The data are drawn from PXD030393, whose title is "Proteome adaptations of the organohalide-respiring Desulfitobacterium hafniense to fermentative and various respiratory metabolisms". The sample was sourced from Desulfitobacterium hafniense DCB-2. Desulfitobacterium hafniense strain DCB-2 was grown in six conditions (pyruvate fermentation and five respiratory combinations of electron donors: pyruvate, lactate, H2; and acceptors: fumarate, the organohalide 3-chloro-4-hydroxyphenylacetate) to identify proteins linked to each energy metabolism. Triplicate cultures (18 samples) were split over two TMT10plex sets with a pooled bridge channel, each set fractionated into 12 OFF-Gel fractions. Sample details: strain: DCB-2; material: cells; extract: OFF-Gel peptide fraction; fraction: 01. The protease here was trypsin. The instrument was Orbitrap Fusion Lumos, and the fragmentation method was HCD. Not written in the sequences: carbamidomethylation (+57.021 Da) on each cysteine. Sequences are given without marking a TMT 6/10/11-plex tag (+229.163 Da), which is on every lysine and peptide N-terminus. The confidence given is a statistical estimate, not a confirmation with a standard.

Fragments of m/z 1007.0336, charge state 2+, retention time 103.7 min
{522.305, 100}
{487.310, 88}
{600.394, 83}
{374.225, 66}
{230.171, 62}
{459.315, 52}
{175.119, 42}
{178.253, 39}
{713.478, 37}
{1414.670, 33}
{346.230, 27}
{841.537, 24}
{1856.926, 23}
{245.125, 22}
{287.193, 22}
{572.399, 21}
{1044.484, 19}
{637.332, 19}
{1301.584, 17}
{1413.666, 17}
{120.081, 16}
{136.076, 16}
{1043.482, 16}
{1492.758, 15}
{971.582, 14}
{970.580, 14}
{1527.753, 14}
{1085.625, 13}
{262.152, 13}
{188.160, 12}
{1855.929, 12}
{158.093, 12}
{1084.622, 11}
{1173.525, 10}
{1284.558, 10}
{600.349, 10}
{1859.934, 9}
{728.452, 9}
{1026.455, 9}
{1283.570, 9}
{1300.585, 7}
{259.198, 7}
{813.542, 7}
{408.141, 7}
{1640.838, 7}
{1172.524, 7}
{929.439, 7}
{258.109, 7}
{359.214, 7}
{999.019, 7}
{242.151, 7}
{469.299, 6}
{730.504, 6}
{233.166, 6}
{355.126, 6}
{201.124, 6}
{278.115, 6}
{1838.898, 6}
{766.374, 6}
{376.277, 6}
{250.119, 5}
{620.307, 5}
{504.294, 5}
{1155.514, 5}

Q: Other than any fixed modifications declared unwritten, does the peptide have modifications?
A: No, none.

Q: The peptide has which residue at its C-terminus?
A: Arginine, R.

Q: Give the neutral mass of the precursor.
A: Computed: 2012.053 Da. Method: (m/z − 1.00728) × 2.

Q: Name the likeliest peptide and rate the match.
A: GSLILQENYEDFISR (0.99)

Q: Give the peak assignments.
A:
mz,ion
120.081,immonium F
136.076,immonium Y
158.093,y1-NH3+
175.119,y1+
201.124,int. SL
230.171,whole tag
242.151,int. LQ
245.125,y2-NH3+
250.119,int. NY-CO
258.109,int. QE
259.198,a1+
262.152,y2+
278.115,int. NY
287.193,b1+
346.230,a2+
374.225,b2+
408.141,int. YED
459.315,a3+
469.299,b3-H2O+
487.310,b3+
504.294,y4-H2O+
522.305,y4+
572.399,a4+
600.394,b4+
620.307,y5-NH3+
637.332,y5+
713.478,b5+
766.374,y6+
813.542,a6+
841.537,b6+
929.439,y7+
970.580,b7+
971.582,b7+ isotope
1026.455,y8-NH3+
1043.482,y8+
1044.484,y8+ isotope
1084.622,b8+
1085.625,b8+ isotope
1172.524,y9+
1300.585,y10+
1413.666,y11+

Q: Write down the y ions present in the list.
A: y1, y2, y4, y5, y6, y7, y8, y9, y10 and y11.

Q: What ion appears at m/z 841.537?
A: The peak at m/z 841.537 is b6+: the first 6 residues (GSLILQ), charge 1+.